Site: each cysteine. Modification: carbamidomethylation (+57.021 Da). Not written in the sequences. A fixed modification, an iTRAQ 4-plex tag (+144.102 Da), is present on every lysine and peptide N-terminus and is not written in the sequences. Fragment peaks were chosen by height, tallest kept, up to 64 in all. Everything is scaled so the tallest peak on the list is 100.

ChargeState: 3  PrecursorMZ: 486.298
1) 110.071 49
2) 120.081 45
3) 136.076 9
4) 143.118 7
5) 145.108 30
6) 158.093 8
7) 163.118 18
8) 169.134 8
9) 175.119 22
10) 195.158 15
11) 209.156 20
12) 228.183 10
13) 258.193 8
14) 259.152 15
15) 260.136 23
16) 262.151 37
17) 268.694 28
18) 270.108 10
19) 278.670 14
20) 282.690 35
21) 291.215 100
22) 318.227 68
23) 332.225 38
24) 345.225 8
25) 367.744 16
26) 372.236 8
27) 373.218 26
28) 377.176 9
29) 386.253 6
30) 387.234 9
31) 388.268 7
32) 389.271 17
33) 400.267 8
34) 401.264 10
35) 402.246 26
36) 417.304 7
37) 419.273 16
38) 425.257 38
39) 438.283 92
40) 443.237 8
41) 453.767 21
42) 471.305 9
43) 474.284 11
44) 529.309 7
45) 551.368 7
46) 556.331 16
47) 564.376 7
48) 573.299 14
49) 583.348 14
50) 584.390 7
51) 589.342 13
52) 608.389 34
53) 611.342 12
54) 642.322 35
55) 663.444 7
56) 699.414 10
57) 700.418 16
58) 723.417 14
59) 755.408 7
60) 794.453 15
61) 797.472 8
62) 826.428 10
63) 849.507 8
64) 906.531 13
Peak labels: 291.215 [y1]; 438.283 [y2]; 551.368 [y3]; 608.389 [y4]; 723.417 [y5]; 794.453 [y6]; 417.304 [b1]; 209.156 [b1(2+)]; 564.376 [b2]; 282.690 [b2(2+)]; 663.444 [b3]; 332.225 [b3(2+)]; 367.744 [b4(2+)]; 849.507 [b5]; 425.257 [b5(2+)]; 906.531 [b6]; 453.767 [b6(2+)]; 120.081 [F immonium]; 145.108 [whole tag]
Rank 1: KFVADGIFK
Est. probability: 99%
Competing matches: -
Monoisotopic mass: 1455.8815 Da; Bond coverage: 8 of 8; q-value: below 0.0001; Protein: Small ribosomal subunit protein uS3 (Rps3, P62908); Residues: 10-18; Organism: Mus musculus; Neutral mass: 1455.872 Da; Order not shown by the fragments: none

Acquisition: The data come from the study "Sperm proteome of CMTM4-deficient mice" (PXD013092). The sample analysed here came from Mus musculus. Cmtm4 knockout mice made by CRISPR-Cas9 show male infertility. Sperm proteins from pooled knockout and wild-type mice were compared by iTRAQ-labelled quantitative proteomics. Recorded for this sample: material: sperm; itraq mix: Cmtm4 knockout and wild type. The protein sample was treated with trypsin for digestion. The spectra were recorded on Q Exactive.